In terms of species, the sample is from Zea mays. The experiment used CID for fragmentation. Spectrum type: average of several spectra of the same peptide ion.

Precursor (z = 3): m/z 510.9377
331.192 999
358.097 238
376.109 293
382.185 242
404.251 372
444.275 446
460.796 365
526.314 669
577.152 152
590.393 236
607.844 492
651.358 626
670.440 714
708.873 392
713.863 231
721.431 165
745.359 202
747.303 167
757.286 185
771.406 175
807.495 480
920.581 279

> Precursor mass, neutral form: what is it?
1529.791 Da, from (m/z − 1.00728) × 3.

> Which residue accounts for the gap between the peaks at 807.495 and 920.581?
The peaks are 113.086 apart, matching leucine or isoleucine (L/I) with residue mass 113.084.

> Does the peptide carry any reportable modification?
No, none to report.

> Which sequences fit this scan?
NDSYMLHLILPSK - very high

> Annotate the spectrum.
y3 = 331.192, y6 = 670.440, y9²⁺ = 526.314, y11²⁺ = 651.358, y10²⁺ = 607.844, y7 = 807.495, y4 = 444.275, y12²⁺ = 708.873, y7²⁺ = 404.251, y8²⁺ = 460.796, y8 = 920.581, int MLH = 382.185